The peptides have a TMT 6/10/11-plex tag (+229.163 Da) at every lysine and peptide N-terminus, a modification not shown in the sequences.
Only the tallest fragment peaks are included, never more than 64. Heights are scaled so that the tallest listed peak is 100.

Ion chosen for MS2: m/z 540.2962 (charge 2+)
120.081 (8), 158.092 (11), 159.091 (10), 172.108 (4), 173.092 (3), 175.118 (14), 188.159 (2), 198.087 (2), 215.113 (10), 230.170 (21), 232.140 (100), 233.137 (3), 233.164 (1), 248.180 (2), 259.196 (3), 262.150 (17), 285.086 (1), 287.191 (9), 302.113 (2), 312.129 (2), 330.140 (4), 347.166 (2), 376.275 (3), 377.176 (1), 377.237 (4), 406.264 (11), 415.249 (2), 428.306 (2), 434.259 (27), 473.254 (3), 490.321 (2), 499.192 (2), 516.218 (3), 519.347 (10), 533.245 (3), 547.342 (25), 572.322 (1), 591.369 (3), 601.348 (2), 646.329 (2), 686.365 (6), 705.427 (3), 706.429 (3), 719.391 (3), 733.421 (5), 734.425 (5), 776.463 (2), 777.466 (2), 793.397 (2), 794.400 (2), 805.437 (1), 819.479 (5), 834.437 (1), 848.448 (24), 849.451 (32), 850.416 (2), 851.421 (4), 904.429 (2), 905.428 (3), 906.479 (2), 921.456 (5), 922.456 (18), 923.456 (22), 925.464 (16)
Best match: GFIWDGR
Confidence: 99%
Modified residues: only the fixed ones; Molecular formula: C48[13C]4H75N12[15N]O12; Monoisotopic mass: 1078.5763 Da; Mass error: +1.5 ppm; Matched intensity: 61%; Backbone bonds with an ion: 6 of 6
Peak identities:
120.081 8 immonium F
158.092 11 y1-NH3
159.091 10 immonium W
172.108 4 ?
173.092 3 ?
175.118 14 y1
188.159 2 ?
198.087 2 ?
215.113 10 y2-NH3
230.170 21 cleaved tag
232.140 100 y2
233.137 3 ?
233.164 1 ?
248.180 2 ?
259.196 3 a1
262.150 17 ?
285.086 1 ?
287.191 9 b1
302.113 2 int. WD
312.129 2 ?
330.140 4 y3-NH3
347.166 2 y3
376.275 3 ?
377.176 1 ?
377.237 4 ?
406.264 11 a2
415.249 2 ?
428.306 2 ?
434.259 27 b2
473.254 3 ?
490.321 2 ?
499.192 2 ?
516.218 3 y4-NH3
519.347 10 a3
533.245 3 y4
547.342 25 b3
572.322 1 ?
591.369 3 ?
601.348 2 ?
646.329 2 y5
686.365 6 ?
705.427 3 a4
706.429 3 ?
719.391 3 ?
733.421 5 b4
734.425 5 ?
776.463 2 ?
777.466 2 ?
793.397 2 y6
794.400 2 ?
805.437 1 ?
819.479 5 ?
834.437 1 ?
848.448 24 b5
849.451 32 ?
850.416 2 ?
851.421 4 ?
904.429 2 ?
905.428 3 ?
906.479 2 ?
921.456 5 ?
922.456 18 ?
923.456 22 ?
925.464 16 ?

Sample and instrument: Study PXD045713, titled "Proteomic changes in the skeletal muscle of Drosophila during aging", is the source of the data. The sample originates from Drosophila melanogaster. Sample details: run type: fraction series; strain: w1118; material: thorax (skeletal muscle), male; mixed conditions: age 1 week and 8 weeks; fraction: 5. Protein cleavage by trypsin. Acquired on Orbitrap Fusion with HCD.